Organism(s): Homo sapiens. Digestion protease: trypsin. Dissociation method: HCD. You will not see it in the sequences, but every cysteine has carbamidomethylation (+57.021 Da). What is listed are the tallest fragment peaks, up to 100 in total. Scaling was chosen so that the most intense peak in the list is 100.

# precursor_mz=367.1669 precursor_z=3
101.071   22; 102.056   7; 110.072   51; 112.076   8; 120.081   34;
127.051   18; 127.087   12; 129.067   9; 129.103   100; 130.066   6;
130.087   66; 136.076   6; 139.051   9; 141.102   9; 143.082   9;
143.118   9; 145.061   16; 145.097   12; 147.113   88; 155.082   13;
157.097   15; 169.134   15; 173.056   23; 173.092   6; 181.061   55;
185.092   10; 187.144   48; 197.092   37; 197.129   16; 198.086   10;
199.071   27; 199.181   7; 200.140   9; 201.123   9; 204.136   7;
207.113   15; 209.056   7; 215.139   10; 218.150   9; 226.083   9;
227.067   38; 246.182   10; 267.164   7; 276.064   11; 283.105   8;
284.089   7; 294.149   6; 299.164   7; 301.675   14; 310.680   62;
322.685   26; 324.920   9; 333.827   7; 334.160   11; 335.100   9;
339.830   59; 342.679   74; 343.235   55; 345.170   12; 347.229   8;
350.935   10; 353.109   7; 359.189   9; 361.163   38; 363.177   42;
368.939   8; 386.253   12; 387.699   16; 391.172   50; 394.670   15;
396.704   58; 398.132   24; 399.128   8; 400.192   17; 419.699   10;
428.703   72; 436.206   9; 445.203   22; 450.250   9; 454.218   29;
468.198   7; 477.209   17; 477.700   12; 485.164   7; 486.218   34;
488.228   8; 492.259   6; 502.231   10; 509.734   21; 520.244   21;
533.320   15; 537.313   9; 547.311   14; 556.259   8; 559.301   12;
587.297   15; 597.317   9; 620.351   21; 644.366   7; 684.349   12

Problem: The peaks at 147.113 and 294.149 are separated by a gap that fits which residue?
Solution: The two peaks differ by 147.036; this matches methionine (M) with oxidation, residue mass 147.035.

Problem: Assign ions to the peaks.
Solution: [(147.113, "y1"), (294.149, "y2"), (450.250, "y3"), (597.317, "y4"), (299.164, "y4 2+"), (684.349, "y5"), (342.679, "y5 2+"), (400.192, "y6 2+"), (428.703, "y7 2+"), (486.218, "y8 2+"), (129.103, "y1-H2O"), (130.087, "y1-NH3"), (386.253, "y3-CH4SO"), (533.320, "y4-CH4SO"), (267.164, "y4-CH4SO 2+"), (620.351, "y5-CH4SO"), (310.680, "y5-CH4SO 2+"), (396.704, "y7-CH4SO 2+"), (419.699, "y7-H2O 2+"), (454.218, "y8-CH4SO 2+"), (477.209, "y8-H2O 2+"), (477.700, "y8-NH3 2+"), (226.083, "b2-H2O"), (227.067, "b2-NH3"), (283.105, "b3-H2O"), (284.089, "b3-NH3"), (398.132, "b4-H2O"), (485.164, "b5-H2O"), (394.670, "b7-H2O 2+"), (101.071, "a1"), (361.163, "prec-H2O 3+"), (120.081, "imm(F)")]

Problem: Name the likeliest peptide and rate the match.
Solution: QDGDSFRM(ox)K
Est. probability: 99%
Close rivals: none in contention

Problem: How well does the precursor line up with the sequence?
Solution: The calculated m/z equals 367.1661; accordingly, the error equals +2.2 ppm.

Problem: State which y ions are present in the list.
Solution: y1, y2, y3, y4, y5, y6, y7 and y8.

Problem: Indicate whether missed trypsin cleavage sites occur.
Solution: n = 1; after R7.

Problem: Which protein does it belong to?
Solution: Cytoplasmic dynein 1 heavy chain 1 (DYNC1H1, Q14204), residues 684 to 692.